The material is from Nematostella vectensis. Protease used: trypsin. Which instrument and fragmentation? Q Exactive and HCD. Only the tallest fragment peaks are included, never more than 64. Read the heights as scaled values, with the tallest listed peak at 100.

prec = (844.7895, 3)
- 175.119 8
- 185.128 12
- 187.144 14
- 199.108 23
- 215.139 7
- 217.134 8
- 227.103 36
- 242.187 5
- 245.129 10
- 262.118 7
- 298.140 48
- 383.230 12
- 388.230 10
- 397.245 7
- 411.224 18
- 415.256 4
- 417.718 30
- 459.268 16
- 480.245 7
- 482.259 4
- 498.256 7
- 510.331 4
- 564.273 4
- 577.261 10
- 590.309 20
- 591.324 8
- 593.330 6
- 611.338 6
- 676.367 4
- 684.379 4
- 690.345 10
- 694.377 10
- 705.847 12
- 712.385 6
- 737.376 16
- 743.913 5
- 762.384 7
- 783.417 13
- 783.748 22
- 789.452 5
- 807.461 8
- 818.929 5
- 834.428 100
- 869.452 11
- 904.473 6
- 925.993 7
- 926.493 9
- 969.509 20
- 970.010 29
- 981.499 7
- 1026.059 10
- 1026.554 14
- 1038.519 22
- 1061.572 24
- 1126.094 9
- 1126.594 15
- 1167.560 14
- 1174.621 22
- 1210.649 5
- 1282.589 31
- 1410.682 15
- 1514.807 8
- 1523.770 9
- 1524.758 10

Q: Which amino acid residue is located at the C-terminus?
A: Arginine, i.e. R.

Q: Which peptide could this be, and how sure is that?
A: {"IAPEALSLTILKDEGFPFMAGGVR": 0.99}

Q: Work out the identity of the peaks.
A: 175.119: y1, 185.128: b2, 187.144: LT-CO internal, 199.108: PE-CO internal, 215.139: LT internal, 217.134: FP-CO internal, 227.103: PE internal, 242.187: LK internal, 245.129: FP internal, 298.140: APE internal, 383.230: a4, 388.230: y4, 411.224: b4, 415.256: LSLT internal, 417.718: y8^2+, 459.268: y5, 482.259: b5, 498.256: PEALS internal, 590.309: y6, 611.338: PEALSL internal, 705.847: y13^2+, 737.376: y7, 762.384: y14^2+, 783.417: y22^3+, 783.748: y22^3+ isotope, 818.929: y15^2+, 834.428: y8, 869.452: y16^2+, 925.993: y17^2+, 926.493: y17^2+ isotope, 969.509: y18^2+, 970.010: y18^2+ isotope, 981.499: y9, 1026.059: y19^2+, 1026.554: y19^2+ isotope, 1038.519: y10, 1061.572: y20^2+, 1126.094: y21^2+, 1126.594: y21^2+ isotope, 1167.560: y11, 1174.621: y22^2+, 1282.589: y12, 1410.682: y13, 1523.770: y14